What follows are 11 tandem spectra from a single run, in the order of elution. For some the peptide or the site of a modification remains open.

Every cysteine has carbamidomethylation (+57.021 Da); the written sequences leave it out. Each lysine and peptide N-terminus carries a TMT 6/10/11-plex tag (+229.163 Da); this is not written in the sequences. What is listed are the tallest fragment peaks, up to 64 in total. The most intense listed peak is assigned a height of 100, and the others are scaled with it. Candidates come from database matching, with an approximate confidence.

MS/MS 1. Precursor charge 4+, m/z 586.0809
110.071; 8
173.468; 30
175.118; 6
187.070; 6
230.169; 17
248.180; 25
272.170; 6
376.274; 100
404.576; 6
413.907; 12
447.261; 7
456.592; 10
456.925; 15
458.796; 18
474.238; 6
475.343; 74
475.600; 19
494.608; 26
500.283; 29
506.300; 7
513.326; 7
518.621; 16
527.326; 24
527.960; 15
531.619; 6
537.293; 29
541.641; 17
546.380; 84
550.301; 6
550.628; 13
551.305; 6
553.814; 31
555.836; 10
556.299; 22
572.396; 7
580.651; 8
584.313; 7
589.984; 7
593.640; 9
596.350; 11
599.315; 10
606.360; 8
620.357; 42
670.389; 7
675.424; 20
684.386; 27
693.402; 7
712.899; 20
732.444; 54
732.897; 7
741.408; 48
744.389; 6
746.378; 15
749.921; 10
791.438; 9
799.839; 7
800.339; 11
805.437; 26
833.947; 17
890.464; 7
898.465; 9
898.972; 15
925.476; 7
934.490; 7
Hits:
#1 TKVEHGEQGGQGEAVK (99%)
Calculated mass: 2340.3006 Da | Matched intensity: 67% | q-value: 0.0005
Peak labels:
110.071 H immonium
187.070 int(GE)
230.169 tag ion
376.274 y1
413.907 b7 3+
456.592 b8 3+
456.925 b8 3+ isotope
458.796 b4 2+
475.343 y2
475.600 b9 3+
494.608 b10 3+
527.326 b5 2+
537.293 b11 3+
546.380 y3
555.836 b6 2+
556.299 b12 3+
599.315 b13 3+
620.357 b7 2+
675.424 y4
684.386 b8 2+
712.899 b9 2+
732.444 y5
732.897 b10-NH3 2+
741.408 b10 2+
805.437 b11 2+
833.947 b12 2+
898.465 b13 2+
898.972 b13 2+ isotope
925.476 b14-NH3 2+

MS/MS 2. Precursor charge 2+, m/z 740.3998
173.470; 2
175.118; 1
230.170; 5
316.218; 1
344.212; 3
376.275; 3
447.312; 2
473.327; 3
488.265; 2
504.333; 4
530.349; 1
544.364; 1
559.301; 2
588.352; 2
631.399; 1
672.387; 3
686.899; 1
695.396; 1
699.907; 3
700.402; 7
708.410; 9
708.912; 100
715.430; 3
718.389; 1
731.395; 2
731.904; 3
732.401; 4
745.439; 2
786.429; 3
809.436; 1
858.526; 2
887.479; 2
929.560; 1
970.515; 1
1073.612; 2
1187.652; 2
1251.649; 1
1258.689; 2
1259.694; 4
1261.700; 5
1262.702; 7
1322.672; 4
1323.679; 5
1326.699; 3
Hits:
#1 SGTSVGASSSALAR (60%)
Peak labels:
175.118 y1
230.170 tag ion
718.389 b6
731.395 prec-H2O 2+

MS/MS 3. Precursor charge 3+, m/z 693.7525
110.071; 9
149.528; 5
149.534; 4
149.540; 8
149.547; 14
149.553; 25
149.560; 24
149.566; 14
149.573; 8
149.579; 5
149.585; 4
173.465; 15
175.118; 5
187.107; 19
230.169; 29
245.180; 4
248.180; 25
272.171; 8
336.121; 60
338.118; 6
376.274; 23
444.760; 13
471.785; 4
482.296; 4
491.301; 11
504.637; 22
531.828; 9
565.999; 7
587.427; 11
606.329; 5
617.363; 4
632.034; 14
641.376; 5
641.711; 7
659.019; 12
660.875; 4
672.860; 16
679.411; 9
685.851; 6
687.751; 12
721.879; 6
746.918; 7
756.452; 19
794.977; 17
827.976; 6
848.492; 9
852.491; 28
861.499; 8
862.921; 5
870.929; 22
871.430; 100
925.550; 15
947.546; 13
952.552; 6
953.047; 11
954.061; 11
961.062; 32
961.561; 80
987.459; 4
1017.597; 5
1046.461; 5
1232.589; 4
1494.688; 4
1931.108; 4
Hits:
#1 KTAEEVKDDK (90%)
Calculated mass: 2078.2395 Da | Matched intensity: 18% | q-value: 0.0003
Peak labels:
230.169 tag ion
376.274 y1
482.296 y4 2+
491.301 y2
531.828 y5 2+
587.427 b1
606.329 y3
660.875 y7 2+
687.751 prec-H2O 3+
746.918 y9 2+
794.977 b8 2+
852.491 b9 2+
1017.597 b5

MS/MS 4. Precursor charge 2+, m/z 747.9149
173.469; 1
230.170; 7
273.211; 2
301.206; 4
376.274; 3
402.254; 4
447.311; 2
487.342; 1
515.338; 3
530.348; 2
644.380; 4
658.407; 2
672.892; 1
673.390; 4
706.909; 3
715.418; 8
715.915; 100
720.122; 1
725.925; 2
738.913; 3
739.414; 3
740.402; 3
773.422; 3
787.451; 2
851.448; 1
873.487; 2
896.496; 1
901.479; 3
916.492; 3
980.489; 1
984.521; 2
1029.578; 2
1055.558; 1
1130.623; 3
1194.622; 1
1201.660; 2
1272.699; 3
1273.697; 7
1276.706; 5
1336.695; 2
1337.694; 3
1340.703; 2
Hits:
#1 ATIEEQM[Oxidation]AK (99%)
Calculated mass: 1493.8165 Da | Matched intensity: 77% | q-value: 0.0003
Peak labels:
230.170 tag ion
273.211 a1
301.206 b1
376.274 y1
402.254 b2
447.311 y2
487.342 a3
515.338 b3
530.348 y3-CH4SO
644.380 b4
658.407 y4-CH4SO
715.915 prec-CH4SO 2+
738.913 prec-H2O 2+
739.414 prec-H2O 2+ isotope
773.422 b5
787.451 y5-CH4SO
851.448 y5
873.487 a6
901.479 b6
916.492 y6-CH4SO
980.489 y6
984.521 b7-CH4SO
1029.578 y7-CH4SO
1055.558 b8-CH4SO
1130.623 y8-CH4SO
1194.622 y8

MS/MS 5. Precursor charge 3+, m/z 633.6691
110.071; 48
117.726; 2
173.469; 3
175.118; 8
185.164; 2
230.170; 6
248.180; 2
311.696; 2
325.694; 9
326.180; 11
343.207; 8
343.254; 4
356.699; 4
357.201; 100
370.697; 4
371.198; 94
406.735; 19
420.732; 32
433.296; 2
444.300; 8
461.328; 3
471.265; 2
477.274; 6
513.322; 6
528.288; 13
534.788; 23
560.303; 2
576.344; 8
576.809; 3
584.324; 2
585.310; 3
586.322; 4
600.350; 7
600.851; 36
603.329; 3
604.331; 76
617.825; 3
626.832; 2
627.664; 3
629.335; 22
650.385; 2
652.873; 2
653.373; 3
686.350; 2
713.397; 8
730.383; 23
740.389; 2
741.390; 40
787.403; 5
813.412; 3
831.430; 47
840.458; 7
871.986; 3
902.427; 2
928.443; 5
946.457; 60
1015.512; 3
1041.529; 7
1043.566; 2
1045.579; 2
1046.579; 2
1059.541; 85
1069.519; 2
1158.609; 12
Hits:
#1 ITCHVLDTTTGQPAR (99%)
Calculated mass: 1897.9883 Da | Matched intensity: 73% | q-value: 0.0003
Peak labels:
110.071 H immonium
175.118 y1
230.170 tag ion
326.180 y3-NH3
343.207 y3
343.254 b1
371.198 b4 2+
420.732 b5 2+
444.300 b2
471.265 y4
477.274 b6 2+
528.288 y5
534.788 b7 2+
585.310 b8 2+
586.322 b3-H2O
604.331 b3
626.832 b9-H2O 2+
627.664 prec-H2O 3+
629.335 y6
713.397 a4
730.383 y7
741.390 b4
813.412 y8-H2O
831.430 y8
840.458 b5
928.443 y9-H2O
946.457 y9
1041.529 y10-H2O
1059.541 y10
1158.609 y11

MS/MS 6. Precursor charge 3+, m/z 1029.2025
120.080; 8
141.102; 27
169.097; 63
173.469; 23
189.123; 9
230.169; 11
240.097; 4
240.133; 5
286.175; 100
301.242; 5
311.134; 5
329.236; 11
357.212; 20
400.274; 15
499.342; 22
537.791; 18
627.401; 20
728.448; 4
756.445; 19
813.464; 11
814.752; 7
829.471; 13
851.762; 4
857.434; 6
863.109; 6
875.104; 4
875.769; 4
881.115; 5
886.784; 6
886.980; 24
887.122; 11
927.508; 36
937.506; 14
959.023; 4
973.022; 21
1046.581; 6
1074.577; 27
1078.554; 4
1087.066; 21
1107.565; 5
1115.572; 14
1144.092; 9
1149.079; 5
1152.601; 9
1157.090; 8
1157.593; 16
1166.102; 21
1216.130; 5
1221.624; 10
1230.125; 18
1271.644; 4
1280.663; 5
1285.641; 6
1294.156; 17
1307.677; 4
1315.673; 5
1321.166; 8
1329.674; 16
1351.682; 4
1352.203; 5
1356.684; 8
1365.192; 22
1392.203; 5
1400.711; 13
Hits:
#1 VAVQEGNFPEKDTANNGTQQAAAPAV (99%)
Calculated mass: 3084.5882 Da | Matched intensity: 80% | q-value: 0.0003
Peak labels:
120.080 F immonium
141.102 int(AP-CO)
169.097 int(AP)
189.123 y2
230.169 tag ion
240.133 int(AAP)
286.175 y3
301.242 a1
329.236 b1
357.212 y4
400.274 b2
499.342 b3
627.401 b4
728.448 a5
756.445 b5
813.464 b6
829.471 b11 2+
886.980 b12 2+
927.508 b7
937.506 b13 2+
973.022 b14 2+
1046.581 a8
1074.577 b8
1078.554 b16-NH3 2+
1087.066 b16 2+
1115.572 b17 2+
1157.090 b18-H2O 2+
1157.593 b18-NH3 2+
1166.102 b18 2+
1221.624 b19-NH3 2+
1230.125 b19 2+
1285.641 b20-NH3 2+
1294.156 b20 2+
1321.166 b21-NH3 2+
1329.674 b21 2+
1356.684 b22-NH3 2+
1365.192 b22 2+
1392.203 b23-NH3 2+
1400.711 b23 2+

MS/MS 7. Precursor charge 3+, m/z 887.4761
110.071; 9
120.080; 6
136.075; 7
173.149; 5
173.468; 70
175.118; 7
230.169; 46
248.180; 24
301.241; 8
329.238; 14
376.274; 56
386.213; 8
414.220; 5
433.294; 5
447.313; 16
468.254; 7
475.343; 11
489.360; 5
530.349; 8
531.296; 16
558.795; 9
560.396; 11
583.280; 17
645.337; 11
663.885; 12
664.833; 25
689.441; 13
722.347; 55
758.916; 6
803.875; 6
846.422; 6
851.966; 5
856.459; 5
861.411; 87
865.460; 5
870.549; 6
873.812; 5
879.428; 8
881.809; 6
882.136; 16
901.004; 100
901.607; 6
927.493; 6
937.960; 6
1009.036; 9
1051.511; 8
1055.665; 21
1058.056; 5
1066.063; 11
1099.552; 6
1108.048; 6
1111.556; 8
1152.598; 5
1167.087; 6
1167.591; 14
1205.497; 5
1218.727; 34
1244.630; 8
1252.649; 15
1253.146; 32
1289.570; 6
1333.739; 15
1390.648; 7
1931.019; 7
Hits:
#1 VSNNTDVRPDDYPGLVELAK (99%)
Calculated mass: 2659.4223 Da | Matched intensity: 38% | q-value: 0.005
Peak labels:
136.075 Y immonium
230.169 tag ion
301.241 a1
329.238 b1
376.274 y1
447.313 y2
468.254 int(DVRP)
560.396 y3
689.441 y4
881.809 prec-NH3 3+
882.136 prec-NH3 3+ isotope
901.004 y14 2+
1009.036 y16 2+
1055.665 y8
1066.063 y17 2+
1218.727 y9

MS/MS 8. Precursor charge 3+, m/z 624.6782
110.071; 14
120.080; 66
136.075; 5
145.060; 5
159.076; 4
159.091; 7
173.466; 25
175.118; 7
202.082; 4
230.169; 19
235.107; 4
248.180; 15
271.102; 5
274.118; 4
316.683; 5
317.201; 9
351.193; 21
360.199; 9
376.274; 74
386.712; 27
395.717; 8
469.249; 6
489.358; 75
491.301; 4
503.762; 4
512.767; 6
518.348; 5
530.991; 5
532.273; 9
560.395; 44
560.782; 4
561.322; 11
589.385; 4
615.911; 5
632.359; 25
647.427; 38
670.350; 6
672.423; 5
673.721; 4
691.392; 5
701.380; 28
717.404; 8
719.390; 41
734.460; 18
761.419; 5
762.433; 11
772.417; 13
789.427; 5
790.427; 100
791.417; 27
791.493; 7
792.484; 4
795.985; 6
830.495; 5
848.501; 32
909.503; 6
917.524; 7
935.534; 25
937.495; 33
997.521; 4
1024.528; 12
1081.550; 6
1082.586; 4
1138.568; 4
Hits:
#1 SPFASAFSGGSSALK (99%)
Calculated mass: 1871.0195 Da | Matched intensity: 72% | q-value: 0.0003
Peak labels:
120.080 F immonium
145.060 int(SG)
159.076 int(AS)
202.082 int(SGG)
230.169 tag ion
235.107 int(FS)
317.201 b1
376.274 y1
489.358 y2
560.395 y3
561.322 b3
632.359 b4
647.427 y4
691.392 a5
701.380 b5-H2O
719.390 b5
734.460 y5
762.433 a6
772.417 b6-H2O
790.427 b6
830.495 y7-H2O
848.501 y7
909.503 a7
917.524 y8-H2O
935.534 y8
937.495 b7
1024.528 b8
1081.550 b9
1138.568 b10

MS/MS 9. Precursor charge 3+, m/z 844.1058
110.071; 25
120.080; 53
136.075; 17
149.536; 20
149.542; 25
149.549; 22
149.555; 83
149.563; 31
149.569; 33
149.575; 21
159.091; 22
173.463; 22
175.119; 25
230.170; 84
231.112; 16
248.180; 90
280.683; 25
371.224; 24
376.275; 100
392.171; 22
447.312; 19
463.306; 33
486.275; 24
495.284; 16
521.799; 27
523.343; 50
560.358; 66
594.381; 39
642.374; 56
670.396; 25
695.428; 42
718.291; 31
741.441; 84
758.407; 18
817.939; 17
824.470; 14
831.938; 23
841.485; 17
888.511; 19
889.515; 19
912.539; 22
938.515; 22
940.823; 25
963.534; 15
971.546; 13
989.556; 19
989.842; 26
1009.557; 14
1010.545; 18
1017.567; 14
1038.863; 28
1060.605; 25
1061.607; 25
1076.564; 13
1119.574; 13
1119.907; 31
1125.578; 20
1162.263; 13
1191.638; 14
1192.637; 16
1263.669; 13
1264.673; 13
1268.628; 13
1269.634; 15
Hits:
#1 GLNQVFTAMAGSDANETAFK (99%)
Calculated mass: 2529.2939 Da | Matched intensity: 40% | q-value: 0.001
Peak labels:
120.080 F immonium
230.170 tag ion
376.275 y1
523.343 y2
594.381 y3
642.374 b4
695.428 y4
741.441 b5
824.470 y5
888.511 b6
889.515 b6 isotope
938.515 y6
971.546 b7-H2O
989.556 b7
1009.557 y7
1060.605 b8
1061.607 b8 isotope
1191.638 b9
1192.637 b9 isotope
1268.628 y10
1269.634 y10 isotope

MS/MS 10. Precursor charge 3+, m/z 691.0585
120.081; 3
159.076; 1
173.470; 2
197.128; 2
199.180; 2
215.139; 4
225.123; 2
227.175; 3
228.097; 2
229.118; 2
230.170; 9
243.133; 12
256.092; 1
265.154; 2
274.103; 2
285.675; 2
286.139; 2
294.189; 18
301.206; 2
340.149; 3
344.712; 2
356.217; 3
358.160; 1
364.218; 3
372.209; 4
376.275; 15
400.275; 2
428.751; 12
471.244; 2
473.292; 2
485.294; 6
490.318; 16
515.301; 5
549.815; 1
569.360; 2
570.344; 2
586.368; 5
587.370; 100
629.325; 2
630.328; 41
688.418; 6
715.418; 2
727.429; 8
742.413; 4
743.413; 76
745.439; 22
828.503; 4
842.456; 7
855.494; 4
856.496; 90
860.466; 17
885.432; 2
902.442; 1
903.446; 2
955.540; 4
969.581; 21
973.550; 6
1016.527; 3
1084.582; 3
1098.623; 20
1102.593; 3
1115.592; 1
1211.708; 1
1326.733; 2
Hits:
#1 AVDDILLELDGTPNK (99%)
Calculated mass: 2070.1614 Da | Matched intensity: 91% | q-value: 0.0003
Peak labels:
159.076 int(GT)
199.180 int(IL-CO)
215.139 int(LE-CO)
225.123 int(LE-H2O)
227.175 int(IL)
229.118 int(DI)
230.170 tag ion
243.133 int(LE)
256.092 int(DGT-H2O)
274.103 int(DGT)
285.675 y3-NH3 2+
286.139 int(LDG)
294.189 y3 2+
301.206 b1
340.149 int(ELD-H2O)
344.712 y4 2+
356.217 int(LLE)
358.160 int(ELD)
364.218 y5-H2O 2+
376.275 y1
400.275 b2
471.244 int(LELD)
473.292 y2-NH3
490.318 y2
515.301 b3
569.360 y3-H2O
570.344 y3-NH3
587.370 y3
630.328 b4
688.418 y4
715.418 a5
727.429 y5-H2O
743.413 b5
745.439 y5
828.503 a6
842.456 y6-H2O
856.496 b6
860.466 y6
955.540 y7-H2O
969.581 b7
973.550 y7
1084.582 y8-H2O
1098.623 b8
1102.593 y8
1211.708 b9
1326.733 b10

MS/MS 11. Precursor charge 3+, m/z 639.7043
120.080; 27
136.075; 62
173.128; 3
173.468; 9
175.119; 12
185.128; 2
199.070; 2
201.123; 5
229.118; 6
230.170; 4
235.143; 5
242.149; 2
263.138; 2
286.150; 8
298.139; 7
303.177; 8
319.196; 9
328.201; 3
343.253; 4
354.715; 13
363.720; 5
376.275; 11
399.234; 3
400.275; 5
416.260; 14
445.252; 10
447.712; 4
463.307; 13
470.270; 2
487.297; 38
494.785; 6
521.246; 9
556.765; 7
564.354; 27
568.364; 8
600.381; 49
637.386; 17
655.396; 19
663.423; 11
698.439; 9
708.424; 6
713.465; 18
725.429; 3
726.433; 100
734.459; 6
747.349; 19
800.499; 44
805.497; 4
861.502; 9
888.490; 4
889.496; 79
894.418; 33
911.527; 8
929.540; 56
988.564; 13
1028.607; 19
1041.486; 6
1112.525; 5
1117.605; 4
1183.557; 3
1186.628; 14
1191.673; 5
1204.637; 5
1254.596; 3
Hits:
#1 LGPASAYVESLIAIQR (99%)
Calculated mass: 1916.0934 Da | Matched intensity: 72% | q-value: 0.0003
Peak labels:
136.075 Y immonium
173.128 int(SL-CO)
175.119 y1
185.128 int(IA)
201.123 int(SL)
229.118 int(VE)
230.170 tag ion
235.143 int(YV-CO)
242.149 int(IQ)
263.138 int(YV)
286.150 y2-NH3
303.177 y2
343.253 b1
399.234 y3-NH3
400.275 b2
416.260 y3
470.270 y4-NH3
487.297 y4
568.364 b4
600.381 y5
637.386 b5-H2O
655.396 b5
698.439 a6
708.424 b6-H2O
713.465 y6
726.433 b6
800.499 y7
861.502 a7
889.496 b7
911.527 y8-H2O
929.540 y8
988.564 b8
1028.607 y9
1117.605 b9
1186.628 b10-H2O
1191.673 y10
1204.637 b10
Probable co-eluting peptide: SDWEFFAAAVTSK (3+, m/z 639.67): y1 376.275, y2 463.307, y3 564.354, y4 663.423, y5 734.459, b4 747.349, y6 805.497, b5 894.418, b6 1041.486, b7 1112.525, b8 1183.557, b9 1254.596

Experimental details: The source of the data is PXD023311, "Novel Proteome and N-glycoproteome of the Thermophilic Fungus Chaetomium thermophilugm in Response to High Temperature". Organism of origin: Thermochaetoides thermophila. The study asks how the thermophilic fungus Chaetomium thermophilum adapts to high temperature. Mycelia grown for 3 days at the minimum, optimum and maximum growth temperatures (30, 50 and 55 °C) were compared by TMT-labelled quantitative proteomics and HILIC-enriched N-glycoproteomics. Conditions of this sample: strain: CGMCC 3.17990; material: mycelium; medium: CCM medium; time: 3 days growth; temperature: 30, 50 and 55 °C mixed in one TMT set; fraction: 11. Digestion of the proteins employed trypsin. Fragment spectra were generated by HCD and measured on Q Exactive Plus.